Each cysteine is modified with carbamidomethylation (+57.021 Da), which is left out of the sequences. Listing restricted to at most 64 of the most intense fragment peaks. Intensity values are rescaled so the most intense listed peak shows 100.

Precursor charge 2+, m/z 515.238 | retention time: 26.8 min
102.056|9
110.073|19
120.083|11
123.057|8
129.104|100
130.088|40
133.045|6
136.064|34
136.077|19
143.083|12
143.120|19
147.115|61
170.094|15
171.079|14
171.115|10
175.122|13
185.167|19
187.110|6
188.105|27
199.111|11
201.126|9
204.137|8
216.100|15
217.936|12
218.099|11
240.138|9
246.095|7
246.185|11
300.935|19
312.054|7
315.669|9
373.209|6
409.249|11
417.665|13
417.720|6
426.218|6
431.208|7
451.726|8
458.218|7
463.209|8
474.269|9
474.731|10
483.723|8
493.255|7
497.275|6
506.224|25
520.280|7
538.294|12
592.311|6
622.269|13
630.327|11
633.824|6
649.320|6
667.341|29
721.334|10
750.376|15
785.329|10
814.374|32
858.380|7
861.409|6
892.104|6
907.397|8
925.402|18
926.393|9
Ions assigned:
102.06,imm(E)
129.10,y_1-H2O
130.09,y_1-NH3
136.08,imm(Y)
147.12,y_1
188.11,a_2
216.10,b_2
246.19,y_2
409.25,y_3
426.22,y_7-CH4SO^2+
458.22,y_7^2+
520.28,y_4-H2O
538.29,y_4
667.34,y_5
750.38,y_6-CH4SO
814.37,y_6
Peptide candidates: {"NTM[Oxidation]EEYVK": "near certain, 99%"}
Formula: C43H68N10O17S | Explained intensity: 44% | Backbone bonds with an ion: 7 of 7 | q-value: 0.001 | Protein match: Universal stress protein (RAK27_16400, A0AAW9JTQ2) | Residues: 67-74 | Protein's organism: Carnobacterium maltaromaticum | Order not shown by the fragments: none

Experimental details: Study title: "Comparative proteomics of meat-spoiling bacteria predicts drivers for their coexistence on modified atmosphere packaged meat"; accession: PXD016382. Conditions of this sample: material: bacterial cells; medium: meat simulation medium; time: exponential growth phase. The proteins underwent trypsin digestion. MS instrument: Q Exactive HF-X | fragmentation: HCD.